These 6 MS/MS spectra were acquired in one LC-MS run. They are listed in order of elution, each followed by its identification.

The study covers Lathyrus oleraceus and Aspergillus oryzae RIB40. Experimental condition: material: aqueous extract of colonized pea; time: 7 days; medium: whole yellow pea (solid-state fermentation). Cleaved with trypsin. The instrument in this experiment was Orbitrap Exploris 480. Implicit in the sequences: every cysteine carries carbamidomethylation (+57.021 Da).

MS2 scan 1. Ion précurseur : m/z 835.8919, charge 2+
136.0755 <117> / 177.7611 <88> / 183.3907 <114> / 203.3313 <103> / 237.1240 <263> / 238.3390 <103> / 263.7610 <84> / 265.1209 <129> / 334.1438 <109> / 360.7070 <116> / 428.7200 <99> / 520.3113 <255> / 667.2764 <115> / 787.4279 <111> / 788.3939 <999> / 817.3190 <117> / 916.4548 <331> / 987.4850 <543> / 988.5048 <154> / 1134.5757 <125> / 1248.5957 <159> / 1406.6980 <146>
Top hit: TYSANFAQPASTEAGR (90%)
Molecular formula: C71H107N21O26; Explained intensity: 69%; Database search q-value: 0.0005
Peaks accounted for: y8 788.3939, y9 +Q 916.4548, y10 +A 987.4850, y11 +F 1134.5757, y12 +N 1248.5957, y14 +SA 1406.6980, b2 +TY 265.1209, b3-H2O 334.1438, b6-NH3 667.2764, a2 237.1240, imm Y 136.0755

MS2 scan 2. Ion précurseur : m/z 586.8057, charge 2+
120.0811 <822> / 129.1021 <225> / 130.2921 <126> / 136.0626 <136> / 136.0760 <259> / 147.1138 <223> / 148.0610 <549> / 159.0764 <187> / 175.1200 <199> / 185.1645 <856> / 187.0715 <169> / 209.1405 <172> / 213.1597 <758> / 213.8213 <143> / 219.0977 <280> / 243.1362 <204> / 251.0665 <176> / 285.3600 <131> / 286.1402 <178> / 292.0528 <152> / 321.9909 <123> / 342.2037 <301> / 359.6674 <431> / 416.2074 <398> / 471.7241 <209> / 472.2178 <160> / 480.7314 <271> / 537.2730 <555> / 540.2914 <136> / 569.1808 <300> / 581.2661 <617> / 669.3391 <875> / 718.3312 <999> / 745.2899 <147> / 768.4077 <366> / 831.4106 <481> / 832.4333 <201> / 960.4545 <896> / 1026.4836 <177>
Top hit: VLELHNYER (99%)
Molecular formula: C52H81N15O16; Explained intensity: 56%; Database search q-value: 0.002
Peaks accounted for: y1 +R 175.1200, y4 +NYE 581.2661, y5 +H 718.3312, y5^2 359.6674, y6 +L 831.4106, y6^2 416.2074, y7 +E 960.4545, y7^2 480.7314, y8^2 +L 537.2730, b2 +VL 213.1597, b3 +E 342.2037, y7-H2O^2 471.7241, y7-NH3^2 472.2178, a2 185.1645, int LE 243.1362, imm Y 136.0760

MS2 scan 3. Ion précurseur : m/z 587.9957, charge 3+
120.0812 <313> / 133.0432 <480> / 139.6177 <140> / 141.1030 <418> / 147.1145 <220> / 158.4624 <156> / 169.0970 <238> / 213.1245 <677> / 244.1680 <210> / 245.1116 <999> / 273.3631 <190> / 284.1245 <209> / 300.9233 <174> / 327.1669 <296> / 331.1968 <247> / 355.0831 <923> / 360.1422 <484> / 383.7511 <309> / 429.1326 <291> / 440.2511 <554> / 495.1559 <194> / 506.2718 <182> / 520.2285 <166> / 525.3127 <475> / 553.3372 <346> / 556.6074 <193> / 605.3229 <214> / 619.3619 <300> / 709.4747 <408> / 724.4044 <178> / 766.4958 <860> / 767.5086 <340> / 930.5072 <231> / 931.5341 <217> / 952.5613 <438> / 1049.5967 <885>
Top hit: PASAILCPGEGPVLRPK (99%)
Molecular formula: C78H132N22O22S; Explained intensity: 43%; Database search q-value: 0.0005
Peaks accounted for: y1 +K 147.1145, y2 +P 244.1680, y6 709.4747, y7 +G 766.4958, y7^2 383.7511, y9 +GE 952.5613, y10^2 +P 525.3127, y11^2 +C 605.3229, b2 +PA 169.0970, b4 +SA 327.1669, b5 +I 440.2511, b6 +L 553.3372, a2 141.1030, int PGE 284.1245, imm C(cam) 133.0432

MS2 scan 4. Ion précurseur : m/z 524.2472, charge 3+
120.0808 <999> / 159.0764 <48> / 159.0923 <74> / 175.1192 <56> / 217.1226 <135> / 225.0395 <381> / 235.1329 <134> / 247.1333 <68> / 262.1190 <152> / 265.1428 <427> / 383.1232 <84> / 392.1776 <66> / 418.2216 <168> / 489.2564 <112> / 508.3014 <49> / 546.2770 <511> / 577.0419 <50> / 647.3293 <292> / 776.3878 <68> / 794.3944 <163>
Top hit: FNVDETAFTGAWGR (99%)
Molecular formula: C71H99N19O22; Explained intensity: 65%; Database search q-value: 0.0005
Peaks accounted for: y1 +R 175.1192, y3 +WG 418.2216, y4 +A 489.2564, y5 +G 546.2770, y6 +T 647.3293, y7 +F 794.3944, b2 +FN 262.1190, y7-H2O 776.3878, int TG 159.0764, imm F 120.0808, imm W 159.0923

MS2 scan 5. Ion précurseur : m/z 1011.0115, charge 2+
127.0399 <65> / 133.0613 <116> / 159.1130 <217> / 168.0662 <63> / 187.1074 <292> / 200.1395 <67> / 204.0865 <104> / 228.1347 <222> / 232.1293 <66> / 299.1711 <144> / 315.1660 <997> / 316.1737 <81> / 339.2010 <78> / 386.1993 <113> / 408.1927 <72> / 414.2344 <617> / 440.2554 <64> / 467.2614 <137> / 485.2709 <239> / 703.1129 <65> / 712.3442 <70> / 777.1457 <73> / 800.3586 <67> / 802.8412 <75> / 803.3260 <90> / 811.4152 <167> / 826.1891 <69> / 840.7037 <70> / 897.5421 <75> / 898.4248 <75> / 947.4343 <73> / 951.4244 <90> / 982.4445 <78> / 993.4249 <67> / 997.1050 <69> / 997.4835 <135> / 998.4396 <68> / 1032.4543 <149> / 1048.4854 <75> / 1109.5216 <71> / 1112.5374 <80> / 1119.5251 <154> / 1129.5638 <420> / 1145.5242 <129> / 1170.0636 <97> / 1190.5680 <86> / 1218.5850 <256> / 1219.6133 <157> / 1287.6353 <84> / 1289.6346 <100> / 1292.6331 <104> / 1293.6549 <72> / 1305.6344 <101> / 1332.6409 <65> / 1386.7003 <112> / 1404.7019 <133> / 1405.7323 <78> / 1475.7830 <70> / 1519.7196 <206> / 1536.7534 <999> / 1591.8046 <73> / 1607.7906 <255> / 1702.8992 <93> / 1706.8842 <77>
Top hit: SVQVAPFYPGTHFTAVSVN (90%)
Molecular formula: C94H137N23O27; Explained intensity: 55%; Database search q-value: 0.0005
Peaks accounted for: y1 +N 133.0613, y2 +V 232.1293, y11 1129.5638, y12 +Y 1292.6331, y14 +PF 1536.7534, y15 +A 1607.7906, b2 +SV 187.1074, b3 +Q 315.1660, b4 +V 414.2344, b5 +A 485.2709, y11-NH3 1112.5374, y14-NH3 1519.7196, b5-H2O 467.2614, a2 159.1130, int VQ-CO 200.1395, int VQ 228.1347, int QVA 299.1711, int PFY 408.1927

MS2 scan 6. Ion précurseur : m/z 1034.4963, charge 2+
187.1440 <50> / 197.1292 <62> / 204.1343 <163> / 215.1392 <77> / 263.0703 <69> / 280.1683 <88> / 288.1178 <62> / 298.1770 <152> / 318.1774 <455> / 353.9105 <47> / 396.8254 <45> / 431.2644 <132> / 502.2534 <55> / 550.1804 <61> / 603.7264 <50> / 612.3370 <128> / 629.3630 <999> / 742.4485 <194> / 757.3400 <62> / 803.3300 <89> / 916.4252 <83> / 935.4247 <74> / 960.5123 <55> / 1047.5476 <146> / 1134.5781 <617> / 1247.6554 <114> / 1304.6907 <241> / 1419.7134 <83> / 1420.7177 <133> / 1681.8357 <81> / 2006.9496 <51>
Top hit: ITTADM(ox)DGISSW(diox)LPTINGK (90%)
Molecular formula: C88H142N22O33S; Explained intensity: 88%; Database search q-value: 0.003
Peaks accounted for: y2 +GK 204.1343, y3 +N 318.1774, y4 +I 431.2644, y6 +PT 629.3630, y7 +L 742.4485, y8 +W(diox) 960.5123, y9 +S 1047.5476, y10 +S 1134.5781, y11 +I 1247.6554, y12 +G 1304.6907, y13 +D 1419.7134, b2 +IT 215.1392, b5 +TAD 502.2534, y6-NH3 612.3370, b2-H2O 197.1292, b3-H2O 298.1770, b8-CH4SO 757.3400, b8-H2O 803.3300, a2 187.1440, int DM(ox) 263.0703, int TAD 288.1178, y13 M+1 1420.7177